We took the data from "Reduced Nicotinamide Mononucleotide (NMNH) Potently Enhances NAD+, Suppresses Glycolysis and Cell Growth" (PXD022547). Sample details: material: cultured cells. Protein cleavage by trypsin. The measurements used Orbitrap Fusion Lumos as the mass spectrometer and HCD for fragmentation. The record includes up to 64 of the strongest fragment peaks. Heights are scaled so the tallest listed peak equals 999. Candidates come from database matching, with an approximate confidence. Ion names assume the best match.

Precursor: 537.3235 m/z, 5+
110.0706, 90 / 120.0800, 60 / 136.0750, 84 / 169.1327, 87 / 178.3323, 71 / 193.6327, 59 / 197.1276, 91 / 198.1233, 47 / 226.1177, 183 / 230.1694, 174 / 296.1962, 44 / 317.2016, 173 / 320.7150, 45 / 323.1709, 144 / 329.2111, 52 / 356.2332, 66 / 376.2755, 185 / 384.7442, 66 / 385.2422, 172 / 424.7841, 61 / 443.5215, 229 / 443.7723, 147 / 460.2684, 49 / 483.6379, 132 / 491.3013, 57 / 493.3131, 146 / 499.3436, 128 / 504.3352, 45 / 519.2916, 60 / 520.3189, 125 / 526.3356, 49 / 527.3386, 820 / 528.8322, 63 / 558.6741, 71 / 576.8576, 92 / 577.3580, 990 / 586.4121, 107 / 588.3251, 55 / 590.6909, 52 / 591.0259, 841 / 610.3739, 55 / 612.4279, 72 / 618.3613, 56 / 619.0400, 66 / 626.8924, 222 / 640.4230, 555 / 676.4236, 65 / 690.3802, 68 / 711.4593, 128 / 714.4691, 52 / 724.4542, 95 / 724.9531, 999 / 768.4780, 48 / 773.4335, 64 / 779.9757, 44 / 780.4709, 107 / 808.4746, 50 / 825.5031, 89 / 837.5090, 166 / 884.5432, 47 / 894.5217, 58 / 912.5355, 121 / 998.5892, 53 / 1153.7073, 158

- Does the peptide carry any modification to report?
  Yes, the following: a TMT 6/10/11-plex tag on the N-terminus, a TMT 6/10/11-plex tag on K18 and a TMT 6/10/11-plex tag on K20.

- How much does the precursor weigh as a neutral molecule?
  By the relation M = (m/z − 1.00728) × 5, M is 2681.581 Da.

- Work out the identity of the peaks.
  m/z 376.28: y1 +K[+229.1629]
m/z 491.30: y2 +D
m/z 424.78: y3^2 +K[+229.1629]
m/z 493.31: y4^2 +H
m/z 329.21: y4^3
m/z 528.83: y5^2 +A
m/z 1153.71: y6 +P
m/z 577.36: y6^2
m/z 385.24: y6^3
m/z 626.89: y7^2 +V
m/z 676.42: y8^2 +V
m/z 724.95: y9^2 +P
m/z 483.64: y9^3
m/z 837.51: y11^2 +PQ
m/z 558.67: y11^3
m/z 591.03: y12^3 +P
m/z 317.20: b1 +[+229.1629]-S
m/z 527.34: b3 +PL
m/z 640.42: b4 +L
m/z 711.46: b5 +A
m/z 768.48: b6 +G
m/z 825.50: b7 +G
m/z 912.54: b8 +S
m/z 520.32: y5-NH3^2
m/z 779.98: y10-H2O^2
m/z 780.47: y10-NH3^2
m/z 894.52: b8-H2O
m/z 499.34: a3
m/z 612.43: a4
m/z 884.54: a8
m/z 169.13: internal-PV-CO
m/z 197.13: internal-PV
m/z 198.12: internal-PQ-CO
m/z 226.12: internal-PQ
m/z 296.20: internal-PVV
m/z 323.17: internal-PPQ
m/z 519.29: internal-PPQPV
m/z 618.36: internal-PPQPVV
m/z 110.07: immonium H
m/z 230.17: intact tag

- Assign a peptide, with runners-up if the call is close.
  [+229.1629]-SPLLAGGSPPQPVVPAHK[+229.1629]DK[+229.1629], almost certain